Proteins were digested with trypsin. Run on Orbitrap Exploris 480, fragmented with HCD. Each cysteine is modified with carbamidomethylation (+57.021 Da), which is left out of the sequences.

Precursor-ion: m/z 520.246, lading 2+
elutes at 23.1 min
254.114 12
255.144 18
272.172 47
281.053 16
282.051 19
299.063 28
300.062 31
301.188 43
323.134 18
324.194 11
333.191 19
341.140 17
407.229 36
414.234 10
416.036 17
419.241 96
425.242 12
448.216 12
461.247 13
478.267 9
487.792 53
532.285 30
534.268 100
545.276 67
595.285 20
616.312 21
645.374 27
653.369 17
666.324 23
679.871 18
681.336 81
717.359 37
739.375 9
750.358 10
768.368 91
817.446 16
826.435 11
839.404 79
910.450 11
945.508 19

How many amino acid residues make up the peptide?
Residue count: 9.

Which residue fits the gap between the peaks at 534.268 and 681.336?
Delta = 147.068; match: phenylalanine (F) (residue mass 147.068).

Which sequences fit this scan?
EAASFDFPR
Estimated probability: 99%

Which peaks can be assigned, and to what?
272.172 (y2), 419.241 (y3), 534.268 (y4), 681.336 (y5), 768.368 (y6), 839.404 (y7), 910.450 (y8), 255.144 (y2-NH3), 750.358 (y6-H2O), 254.114 (b3-H2O)
Probable co-eluting peptide: SLGDKIQTALAQTGR [z=3] - 333.191 (y3), 461.247 (y4), 532.285 (y5), 945.508 (y9)